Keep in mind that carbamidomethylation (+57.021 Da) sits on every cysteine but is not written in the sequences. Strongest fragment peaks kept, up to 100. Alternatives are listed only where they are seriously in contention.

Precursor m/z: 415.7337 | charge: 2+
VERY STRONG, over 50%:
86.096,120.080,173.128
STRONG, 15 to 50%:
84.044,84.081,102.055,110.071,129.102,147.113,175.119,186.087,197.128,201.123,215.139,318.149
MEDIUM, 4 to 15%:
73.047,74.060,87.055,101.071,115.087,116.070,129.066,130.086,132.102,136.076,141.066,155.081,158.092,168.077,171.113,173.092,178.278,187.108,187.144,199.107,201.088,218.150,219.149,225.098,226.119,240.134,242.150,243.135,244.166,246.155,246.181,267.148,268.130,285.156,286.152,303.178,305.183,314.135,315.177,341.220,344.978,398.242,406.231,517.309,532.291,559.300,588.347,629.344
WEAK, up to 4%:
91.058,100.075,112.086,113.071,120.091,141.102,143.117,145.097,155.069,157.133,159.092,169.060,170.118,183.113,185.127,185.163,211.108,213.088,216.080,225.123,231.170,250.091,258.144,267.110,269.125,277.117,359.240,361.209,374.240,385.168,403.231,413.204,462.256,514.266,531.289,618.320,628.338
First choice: SLAPTDVK
Probability: 0.80
Next best: something unlisted (0.20)
Observed mass: 829.453 Da
Assignments:
74.060  T immonium
84.081  K-NH3 immonium
86.096  L/I immonium
129.102  y1-H2O
130.086  y1-NH3
147.113  y1
173.128  a2
183.113  b2-H2O
201.123  b2
244.166  a3
246.181  y2
314.135  PTD internal
361.209  y3
413.204  PTDV internal
462.256  y4

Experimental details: Derived from Homo sapiens. Conditioned media from leader and follower cultures; label-free LC-MS/MS proteomics on Orbitrap Fusion Lumos, searched against human UniProtKB/Swiss-Prot. Sample details: material: conditioned medium; strain: leader subpopulation. Protease for the digest: trypsin. Data were collected with HCD fragmentation on Thermo Orbitrap Fusion Lumos Tribrid.